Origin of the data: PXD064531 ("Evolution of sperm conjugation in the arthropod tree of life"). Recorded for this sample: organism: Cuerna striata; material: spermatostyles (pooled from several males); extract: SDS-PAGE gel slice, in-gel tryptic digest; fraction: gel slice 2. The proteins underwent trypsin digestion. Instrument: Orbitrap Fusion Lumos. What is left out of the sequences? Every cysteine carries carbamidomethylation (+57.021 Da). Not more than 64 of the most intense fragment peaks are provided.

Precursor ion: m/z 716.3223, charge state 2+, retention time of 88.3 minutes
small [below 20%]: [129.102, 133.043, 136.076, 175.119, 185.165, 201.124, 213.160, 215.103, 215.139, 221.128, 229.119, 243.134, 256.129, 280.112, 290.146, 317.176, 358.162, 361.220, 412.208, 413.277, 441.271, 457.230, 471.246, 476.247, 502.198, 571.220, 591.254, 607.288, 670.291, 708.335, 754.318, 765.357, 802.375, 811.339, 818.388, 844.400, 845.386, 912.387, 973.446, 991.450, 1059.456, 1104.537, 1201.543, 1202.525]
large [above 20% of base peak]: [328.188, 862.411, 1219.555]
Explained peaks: y1 +R = 175.12, y2 +D = 290.15, y4 +WD = 591.25, y5 +Y = 754.32, y6 +G = 811.34, y7 +T = 912.39, y8 +F = 1059.46, b2 +VL = 213.16, a2 = 185.17, Imm-C(cam) = 133.04, Imm-Y = 136.08
First choice: VLCFTGYWDDR
Probability: 99%
Mods: only the fixed ones | Calculated monoisotopic mass: 1430.6289 Da | Explained intensity: 18% | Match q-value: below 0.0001 | Neutral mass: 1430.630 Da | Order not fixed by the main ion series: V1-L2, W8-D9